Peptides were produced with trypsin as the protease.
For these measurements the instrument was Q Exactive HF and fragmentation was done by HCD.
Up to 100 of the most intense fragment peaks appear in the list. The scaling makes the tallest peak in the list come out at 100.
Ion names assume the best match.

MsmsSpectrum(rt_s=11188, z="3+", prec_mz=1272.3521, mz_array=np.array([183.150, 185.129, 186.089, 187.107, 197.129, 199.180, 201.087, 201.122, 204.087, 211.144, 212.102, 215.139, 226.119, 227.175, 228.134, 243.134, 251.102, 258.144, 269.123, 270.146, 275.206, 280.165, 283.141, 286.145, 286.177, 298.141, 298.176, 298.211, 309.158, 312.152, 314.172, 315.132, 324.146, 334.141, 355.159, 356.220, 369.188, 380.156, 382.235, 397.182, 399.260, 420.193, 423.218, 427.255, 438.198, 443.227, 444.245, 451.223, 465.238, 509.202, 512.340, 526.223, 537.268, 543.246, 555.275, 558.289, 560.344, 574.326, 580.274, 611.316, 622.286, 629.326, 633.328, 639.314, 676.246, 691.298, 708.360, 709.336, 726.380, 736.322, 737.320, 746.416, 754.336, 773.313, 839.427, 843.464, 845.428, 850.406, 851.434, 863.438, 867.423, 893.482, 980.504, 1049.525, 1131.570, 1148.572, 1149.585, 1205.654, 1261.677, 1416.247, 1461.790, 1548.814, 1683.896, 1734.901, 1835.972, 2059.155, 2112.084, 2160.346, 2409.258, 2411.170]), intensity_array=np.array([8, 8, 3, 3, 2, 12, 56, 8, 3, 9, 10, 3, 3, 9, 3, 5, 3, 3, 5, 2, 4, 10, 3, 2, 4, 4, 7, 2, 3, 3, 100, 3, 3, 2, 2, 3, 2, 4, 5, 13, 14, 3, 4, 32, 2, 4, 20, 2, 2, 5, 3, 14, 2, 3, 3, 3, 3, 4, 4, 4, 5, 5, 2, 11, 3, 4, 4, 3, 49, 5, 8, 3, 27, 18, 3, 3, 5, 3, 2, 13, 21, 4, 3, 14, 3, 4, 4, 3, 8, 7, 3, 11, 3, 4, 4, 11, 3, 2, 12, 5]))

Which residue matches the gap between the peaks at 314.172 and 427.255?
The gap is 113.083, which matches leucine or isoleucine (L/I), residue mass 113.084.

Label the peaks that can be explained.
444.245 y4
558.289 y5 +N
629.326 y6 +A
726.380 y7 +P
863.438 y8 +H
1049.525 y9 +W
1148.572 y10 +V
1261.677 y11 +I
1461.790 y13 +SL
1548.814 y14 +S
1734.901 y16 +SV
1835.972 y17 +T
2112.084 y19 +YL
2409.258 y22 +PIS
1205.654 y33(3+)
201.087 b2 +AE
314.172 b3 +L
427.255 b4 +I
258.144 y2-18
611.316 y6-18
708.360 y7-18
845.428 y8-18
423.218 y8-18(2+)
1131.570 y10-17
286.177 a3
399.260 a4
183.150 int. LP-28
186.089 int. GQ
187.107 int. SV
197.129 int. LT-18
199.180 int. LI-28
201.122 int. IS
211.144 int. LP
212.102 int. PN
215.139 int. LT
227.175 int. LI
243.134 int. EL
251.102 int. SY
269.123 int. PNG
280.165 int. PIS-18
283.141 int. PAN
298.141 int. PAE
298.176 int. PIS
315.132 int. GQE
324.146 int. WH
356.220 int. ELI
397.182 int. PNGQ
465.238 int. SYLT
526.223 int. PNGQE
574.326 int. PISYL
580.274 int. PANPAE
639.314 int. PNGQEI
1149.585 y10 M+1

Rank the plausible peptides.
AELILPNGQEIDIPISYLTSVSSLIVWHPANPAEK, probability 0.99